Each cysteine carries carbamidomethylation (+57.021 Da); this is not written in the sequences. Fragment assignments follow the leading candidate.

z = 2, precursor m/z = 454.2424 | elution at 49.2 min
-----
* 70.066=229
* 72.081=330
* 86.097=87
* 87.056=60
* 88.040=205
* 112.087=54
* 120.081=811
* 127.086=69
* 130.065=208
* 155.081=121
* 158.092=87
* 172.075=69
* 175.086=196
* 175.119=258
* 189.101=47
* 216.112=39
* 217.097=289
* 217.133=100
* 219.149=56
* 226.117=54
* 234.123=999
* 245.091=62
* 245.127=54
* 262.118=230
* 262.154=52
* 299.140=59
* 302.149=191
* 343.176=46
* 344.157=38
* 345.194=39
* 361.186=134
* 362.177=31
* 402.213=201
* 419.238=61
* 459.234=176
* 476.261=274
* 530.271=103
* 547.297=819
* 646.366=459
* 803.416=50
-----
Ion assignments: 70.066 immonium P; 72.081 immonium V; 87.056 a1; 112.087 immonium R-NH3; 120.081 immonium F; 127.086 internal-GP-CO; 155.081 internal-GP; 158.092 y1-NH3; 175.119 y1; 217.133 internal-PF-CO; 226.117 internal-AGP; 234.123 a2; 245.091 b2-NH3; 245.127 internal-PF; 262.118 b2; 302.149 internal-GPF; 343.176 b3-H2O; 344.157 b3-NH3; 361.186 b3; 402.213 y3-NH3; 419.238 y3; 459.234 y4-NH3; 476.261 y4; 530.271 y5-NH3; 547.297 y5; 646.366 y6
Peptide call: NFVAGPFR
Confidence: almost certain, 99%
PTMs: none | Bond coverage: 5 of 7 | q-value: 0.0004 | Neutral mass: 906.470 Da

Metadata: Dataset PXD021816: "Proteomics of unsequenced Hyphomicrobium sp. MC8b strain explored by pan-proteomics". This one is from Hyphomicrobium sp. MC8b. Sample conditions: strain: MC8b; material: cells; medium: mineral minimal medium; time: exponential phase; genome: PRJEB40967. Peptides were produced with trypsin as the protease. Instrument used: Q Exactive HF.